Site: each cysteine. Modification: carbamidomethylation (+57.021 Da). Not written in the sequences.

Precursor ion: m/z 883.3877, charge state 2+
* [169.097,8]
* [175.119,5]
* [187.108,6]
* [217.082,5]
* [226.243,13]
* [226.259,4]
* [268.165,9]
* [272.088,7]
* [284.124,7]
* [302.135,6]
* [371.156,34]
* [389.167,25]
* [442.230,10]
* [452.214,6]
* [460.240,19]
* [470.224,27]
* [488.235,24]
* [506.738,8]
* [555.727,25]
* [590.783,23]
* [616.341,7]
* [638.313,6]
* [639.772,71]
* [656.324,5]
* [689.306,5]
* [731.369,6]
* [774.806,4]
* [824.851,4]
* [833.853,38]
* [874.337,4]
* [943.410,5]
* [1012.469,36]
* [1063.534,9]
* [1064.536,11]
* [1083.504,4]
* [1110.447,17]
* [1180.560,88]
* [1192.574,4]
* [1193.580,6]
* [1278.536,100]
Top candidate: VSDSVPAPS[Phospho]DDAEQLR
Match confidence: near certain
Chemical formula: C69H113N20O32P; Matched intensity: 89%; Backbone bonds with an ion: 9 of 15; Protein: Annexin D1 (ANN1, Q9SYT0); Position in protein: 6-21; Species: Arabidopsis thaliana; Measured neutral mass: 1764.761 Da; Stretches of unproven order: P6-A7, P8-D10, A12-L15
Labelled peaks:
y1 +R	175.12
y5	616.34
y6 +D	731.37
y9 +PS[Phospho]D	1110.45
y9(2+)	555.73
y11 +PA	1278.54
y11(2+)	639.77
y12(2+) +V	689.31
y15(2+) +SDS	833.85
b2 +VS	187.11
b3 +D	302.14
b4 +S	389.17
b5 +V	488.24
b7 +PA	656.32
y9-98	1012.47
y9-98(2+)	506.74
y10-98	1083.50
y11-98	1180.56
y11-98(2+)	590.78
y15-18(2+)	824.85
b2-18	169.10
b3-18	284.12
b4-18	371.16
b5-18	470.22
b7-18	638.31
a5	460.24
int VPA	268.17
int AEQL	442.23

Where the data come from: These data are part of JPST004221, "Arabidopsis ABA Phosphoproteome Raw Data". Species of origin: Arabidopsis thaliana. Sample details: strain: Col-0; genotype: wild type; material: root; treatment: abscisic acid (ABA); dose: 50 µM; time: 0 min; extract: phosphopeptide enrichment (HAMMOC). Proteins were digested with trypsin. MS instrument: Q Exactive | fragmentation: HCD.